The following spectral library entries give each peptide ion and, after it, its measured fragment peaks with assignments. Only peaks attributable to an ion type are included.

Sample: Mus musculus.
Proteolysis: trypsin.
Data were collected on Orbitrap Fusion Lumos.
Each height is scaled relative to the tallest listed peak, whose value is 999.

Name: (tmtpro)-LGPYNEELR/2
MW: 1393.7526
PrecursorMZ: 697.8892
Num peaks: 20
102.06 166 Imm-E
136.08 315 Imm-Y
158.09 280 y1-NH3
175.12 999 y1
271.18 196 y2-NH3
288.21 964 y2
305.22 441 whole tag
390.31 308 a1
417.25 327 y3
418.30 509 b1
475.32 585 b2
504.21 161 internal-PYNE
643.31 240 y5-NH3
735.45 261 b4
849.49 284 b5
920.46 282 y7
960.45 289 y8-NH3
977.47 658 y8
1090.55 256 b7-NH3
1107.56 230 b7
Posterior probability: 99%

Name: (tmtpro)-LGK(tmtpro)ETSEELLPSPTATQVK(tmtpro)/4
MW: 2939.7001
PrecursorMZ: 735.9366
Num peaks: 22
157.10 38 internal-PS-CO
181.10 71 internal-PT-H2O
185.09 81 internal-PS
199.11 59 internal-PT
230.12 46 internal-TQ
305.22 88 whole tag
418.30 43 b1
451.32 486 y1
454.32 42 b3++
518.84 70 b4++
550.39 318 y2
569.36 45 b5++
569.86 49 b5++ M+1
603.88 45 b6-H2O++
612.88 77 b6++
661.43 86 y3-NH3
677.41 271 b7++
678.44 98 y3
741.92 999 b8++
779.50 98 y4
798.46 720 b9++
855.01 285 b10++
Posterior probability: 99%